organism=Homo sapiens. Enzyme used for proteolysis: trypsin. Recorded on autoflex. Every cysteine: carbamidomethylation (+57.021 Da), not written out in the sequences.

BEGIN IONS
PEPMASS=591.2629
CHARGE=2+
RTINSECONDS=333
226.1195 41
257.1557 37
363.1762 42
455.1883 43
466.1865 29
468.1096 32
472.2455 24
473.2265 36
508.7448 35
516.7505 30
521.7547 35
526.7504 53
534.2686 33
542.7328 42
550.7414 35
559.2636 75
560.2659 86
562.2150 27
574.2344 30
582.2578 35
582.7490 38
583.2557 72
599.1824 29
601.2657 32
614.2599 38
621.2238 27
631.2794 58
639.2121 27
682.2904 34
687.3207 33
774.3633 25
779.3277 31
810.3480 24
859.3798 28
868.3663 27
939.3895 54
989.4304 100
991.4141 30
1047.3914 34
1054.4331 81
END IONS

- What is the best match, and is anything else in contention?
  KNEQMM(ox)EQK
Assignment confidence: 0.95

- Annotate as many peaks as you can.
  226.1195 b2-NH3
582.2578 precursor-H2O++
582.7490 precursor-NH3++
614.2599 b5-NH3
631.2794 b5
682.2904 y5
810.3480 y6
939.3895 y7
989.4304 y8-CH4SO